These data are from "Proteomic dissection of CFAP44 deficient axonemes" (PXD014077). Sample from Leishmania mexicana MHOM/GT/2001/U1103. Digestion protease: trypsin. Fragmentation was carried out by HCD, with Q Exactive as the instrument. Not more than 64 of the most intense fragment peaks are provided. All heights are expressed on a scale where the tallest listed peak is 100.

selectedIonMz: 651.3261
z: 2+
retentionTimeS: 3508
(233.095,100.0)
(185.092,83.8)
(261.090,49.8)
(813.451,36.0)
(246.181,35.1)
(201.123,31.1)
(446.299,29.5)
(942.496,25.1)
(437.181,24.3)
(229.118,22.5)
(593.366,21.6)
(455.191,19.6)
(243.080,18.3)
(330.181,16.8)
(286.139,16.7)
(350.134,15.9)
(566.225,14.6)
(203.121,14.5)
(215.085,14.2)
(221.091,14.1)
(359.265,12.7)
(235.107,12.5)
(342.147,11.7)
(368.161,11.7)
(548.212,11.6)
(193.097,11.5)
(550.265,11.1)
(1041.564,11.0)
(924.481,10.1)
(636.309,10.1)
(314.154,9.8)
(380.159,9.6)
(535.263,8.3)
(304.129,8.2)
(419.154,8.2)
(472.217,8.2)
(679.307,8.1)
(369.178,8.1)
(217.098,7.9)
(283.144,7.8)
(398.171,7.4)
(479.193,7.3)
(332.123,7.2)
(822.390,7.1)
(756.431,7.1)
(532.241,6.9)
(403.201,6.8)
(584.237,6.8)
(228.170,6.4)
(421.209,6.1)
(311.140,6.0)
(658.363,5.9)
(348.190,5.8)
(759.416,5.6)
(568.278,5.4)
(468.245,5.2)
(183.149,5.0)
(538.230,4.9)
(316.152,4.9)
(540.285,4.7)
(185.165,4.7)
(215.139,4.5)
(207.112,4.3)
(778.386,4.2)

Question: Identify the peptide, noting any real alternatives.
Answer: EMVEGYFSIVK
Estimated confidence: high, 99%

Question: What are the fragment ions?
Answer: 233.10 (a2), 261.09 (b2), 813.45 (y7), 246.18 (y2), 446.30 (y4), 942.50 (y8), 593.37 (y5), 455.19 (int(GYFS)), 243.08 (b2-H2O), 330.18 (int(FSI-H2O)), 286.14 (int(VEG)), 350.13 (int(EGY)), 359.27 (y3), 342.15 (b3-H2O), 368.16 (int(GYF)), 1041.56 (y9), 924.48 (y8-H2O), 380.16 (int(YFS-H2O)), 398.17 (int(YFS)), 332.12 (int(EGY-H2O)), 756.43 (y6), 228.17 (y2-H2O), 348.19 (int(FSI))

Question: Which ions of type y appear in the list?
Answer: y2, y3, y4, y5, y6, y7, y8 and y9.

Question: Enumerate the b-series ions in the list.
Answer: b2.